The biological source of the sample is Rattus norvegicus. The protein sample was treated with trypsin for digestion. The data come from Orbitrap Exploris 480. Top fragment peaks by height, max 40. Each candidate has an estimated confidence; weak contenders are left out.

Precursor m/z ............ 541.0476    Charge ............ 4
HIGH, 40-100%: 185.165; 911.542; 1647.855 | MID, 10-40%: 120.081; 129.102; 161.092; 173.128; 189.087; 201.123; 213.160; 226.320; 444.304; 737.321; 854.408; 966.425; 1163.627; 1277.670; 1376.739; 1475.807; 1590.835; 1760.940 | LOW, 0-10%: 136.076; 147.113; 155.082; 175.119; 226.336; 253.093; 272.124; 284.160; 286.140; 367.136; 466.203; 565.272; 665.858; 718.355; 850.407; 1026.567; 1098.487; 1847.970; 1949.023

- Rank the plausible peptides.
  LVTSIGDVVNHDPVVGDRLR 0.99

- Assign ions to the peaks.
  a2 (185.165); y8 (911.542); y15 (1647.855); b2 (213.160); y12 (1376.739); int(VT-CO) (173.128); y11 (1277.670); y16 (1760.940); y13 (1475.807); int(TS) (189.087); int(TS-CO) (161.092); y10 (1163.627); y3 (444.304); int(VT) (201.123); y14 (1590.835); int(HD) (253.093); y1 (175.119); y17 (1847.970); int(IGD) (286.140); y9 (1026.567); int(NHD) (367.136); int(VNHD) (466.203); int(GDV) (272.124); y18 (1949.023)

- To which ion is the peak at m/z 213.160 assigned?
  Ion b2 is the peak at m/z 213.160: the first 2 residues (LV), charge 1+.

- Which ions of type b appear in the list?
  b2.

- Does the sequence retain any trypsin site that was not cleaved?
  Yes: after R18 (1 in all).